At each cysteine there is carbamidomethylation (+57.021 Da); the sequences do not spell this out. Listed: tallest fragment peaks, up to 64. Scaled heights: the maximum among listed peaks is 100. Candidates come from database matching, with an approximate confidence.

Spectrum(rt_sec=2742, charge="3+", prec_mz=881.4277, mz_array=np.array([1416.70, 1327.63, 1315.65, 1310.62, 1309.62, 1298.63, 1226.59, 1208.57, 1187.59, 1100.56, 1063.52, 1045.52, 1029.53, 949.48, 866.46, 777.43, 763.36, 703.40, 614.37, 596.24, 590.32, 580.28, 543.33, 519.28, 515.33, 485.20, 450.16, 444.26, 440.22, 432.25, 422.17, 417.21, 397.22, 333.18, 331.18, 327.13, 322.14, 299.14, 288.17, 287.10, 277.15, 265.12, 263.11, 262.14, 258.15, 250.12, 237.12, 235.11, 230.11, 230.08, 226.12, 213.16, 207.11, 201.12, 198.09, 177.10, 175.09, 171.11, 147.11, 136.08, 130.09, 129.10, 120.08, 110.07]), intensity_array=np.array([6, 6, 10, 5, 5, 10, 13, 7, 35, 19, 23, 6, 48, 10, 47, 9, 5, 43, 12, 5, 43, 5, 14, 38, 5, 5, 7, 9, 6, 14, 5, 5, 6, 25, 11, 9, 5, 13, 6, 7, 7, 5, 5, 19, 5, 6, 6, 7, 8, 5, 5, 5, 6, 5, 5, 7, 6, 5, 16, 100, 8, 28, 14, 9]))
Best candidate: KW[Oxidation]IVAYGDNYTQSAYYLASVADK
Match probability: 75%
Close rivals: none
Precursor neutral mass: 2641.261 Da
Fragment matches: 136.08: imm. Y | 1029.53: y9 | 866.46: y8 | 590.32: y6 | 703.40: y7 | 519.28: y5 | 1187.59: y11 | 129.10: y1-H2O | 333.18: y3 | 1063.52: b9 | 1100.56: y10 | 262.14: y2 | 147.11: y1 | 432.25: y4 | 543.33: b4 | 1226.59: b10 | 299.14: internal YY-CO | 614.37: b5 | 331.18: b2 | 1315.65: y12 | 949.48: b8 | 1298.63: y12-NH3 | 777.43: b6 | 327.13: internal YY | 444.26: b3 | 230.11: internal TQ | 130.09: y1-NH3 | 235.11: internal AY | 277.15: internal YL | 450.16: internal YGDN | 287.10: internal GDN | 1208.57: b10-H2O | 1045.52: b9-H2O | 440.22: internal YYL | 1327.63: b11 | 207.11: internal AY-CO | 1416.70: y13 | 237.12: internal YT-CO | 265.12: internal YT | 322.14: internal SAY | 258.15: internal ASV | 171.11: internal VA | 485.20: internal SAYY | 1310.62: b11-H2O 13C | 213.16: internal IV | 1309.62: b11-H2O | 515.33: a4 | 230.08: internal DN

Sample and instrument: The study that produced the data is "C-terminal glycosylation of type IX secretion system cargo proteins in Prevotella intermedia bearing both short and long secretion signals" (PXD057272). Origin (species): Prevotella intermedia ATCC 25611 = DSM 20706. Sample conditions: strain: ATCC 25611; medium: brain-heart infusion and tryptic soy broth with hemin, vitamin K and cysteine; time: 24 h growth. Digested with trypsin. Instrument = Orbitrap Fusion Lumos.